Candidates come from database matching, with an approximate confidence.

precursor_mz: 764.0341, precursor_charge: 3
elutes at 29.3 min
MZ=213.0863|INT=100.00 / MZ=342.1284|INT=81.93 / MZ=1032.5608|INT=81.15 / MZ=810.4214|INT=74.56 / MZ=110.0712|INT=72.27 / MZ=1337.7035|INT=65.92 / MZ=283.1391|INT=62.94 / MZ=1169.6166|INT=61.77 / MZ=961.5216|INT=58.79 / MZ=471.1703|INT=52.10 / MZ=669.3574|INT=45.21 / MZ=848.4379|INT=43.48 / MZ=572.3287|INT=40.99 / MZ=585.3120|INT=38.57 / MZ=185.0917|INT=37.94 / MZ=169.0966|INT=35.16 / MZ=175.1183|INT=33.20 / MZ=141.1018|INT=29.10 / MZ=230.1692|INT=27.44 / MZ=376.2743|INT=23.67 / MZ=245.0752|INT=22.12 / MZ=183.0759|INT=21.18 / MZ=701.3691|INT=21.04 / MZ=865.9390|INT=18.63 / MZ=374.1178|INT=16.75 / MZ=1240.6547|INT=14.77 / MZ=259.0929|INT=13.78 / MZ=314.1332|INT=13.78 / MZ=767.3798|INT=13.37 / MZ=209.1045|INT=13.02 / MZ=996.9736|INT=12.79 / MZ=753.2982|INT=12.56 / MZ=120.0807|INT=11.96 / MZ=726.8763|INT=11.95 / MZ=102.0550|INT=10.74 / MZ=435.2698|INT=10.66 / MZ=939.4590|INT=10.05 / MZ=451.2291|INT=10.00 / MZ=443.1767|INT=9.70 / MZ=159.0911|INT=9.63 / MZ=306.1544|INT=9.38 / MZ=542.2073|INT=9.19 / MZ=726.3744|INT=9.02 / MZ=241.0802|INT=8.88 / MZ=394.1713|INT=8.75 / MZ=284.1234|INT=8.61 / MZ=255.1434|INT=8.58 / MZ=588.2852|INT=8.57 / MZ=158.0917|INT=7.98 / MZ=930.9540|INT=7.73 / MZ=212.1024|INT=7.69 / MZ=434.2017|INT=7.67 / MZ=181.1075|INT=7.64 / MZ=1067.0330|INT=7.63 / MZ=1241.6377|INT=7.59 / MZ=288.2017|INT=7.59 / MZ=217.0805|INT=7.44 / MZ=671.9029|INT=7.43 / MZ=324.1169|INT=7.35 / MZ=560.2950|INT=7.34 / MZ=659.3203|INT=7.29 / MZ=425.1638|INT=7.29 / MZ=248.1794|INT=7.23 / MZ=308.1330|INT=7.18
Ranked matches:
1. (+42.01)-SAPDEEPANPAHALFEHFIR (confidence 99%)
PTMs: acetylation on the N-terminus
Molecular formula: C103H148N28O32
Error: -0.4 ppm
Intensity explained: 87%
Cleavages seen: 16 of 19
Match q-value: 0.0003
Stretches of unproven order: S1-P3, P7-A8
Fragment annotation:
- 175.1183: y1+ +R
- 288.2017: y2+ +I
- 435.2698: y3+ +F
- 572.3287: y4+ +H
- 701.3691: y5+ +E
- 848.4379: y6+ +F
- 961.5216: y7+ +L
- 1032.5608: y8+ +A
- 1169.6166: y9+ +H
- 585.3120: y9++
- 1240.6547: y10+ +A
- 1337.7035: y11+ +P
- 669.3574: y11++
- 726.3744: y12++ +N
- 810.4214: y14++ +PA
- 939.4590: y16++ +EE
- 996.9736: y17++ +D
- 542.2073: b5+
- 158.0917: y1-NH3+
- 865.9390: y15-H2O++
- 930.9540: y16-NH3++
- 183.0759: b2-H2O+
- 102.0550: a1+
- 141.1018: internal AP-CO
- 169.0966: internal AP
- 181.1075: internal AH-CO
- 185.0917: internal PD-CO
- 209.1045: internal AH
- 212.1024: internal NP
- 213.0863: internal PD
- 217.0805: internal DE-CO
- 241.0802: internal EE-H2O
- 245.0752: internal DE
- 259.0929: internal EE
- 283.1391: internal PAN
- 284.1234: internal APD
- 306.1544: internal PAH
- 324.1169: internal PDE-H2O
- 342.1284: internal PDE
- 374.1178: internal DEE
- 451.2291: internal PANPA
- 471.1703: internal PDEE
- 588.2852: internal PANPAH
- 110.0712: H immonium
- 120.0807: F immonium
- 726.8763: y12++ isotope

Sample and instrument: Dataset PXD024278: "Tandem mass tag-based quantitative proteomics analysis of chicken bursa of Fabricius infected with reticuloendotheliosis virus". This one is from Gallus gallus. Sample conditions: strain: specific-pathogen-free chicken; material: bursa of Fabricius; fraction: 5. Digested with trypsin. Instrument: Q Exactive Plus (fragmentation by HCD).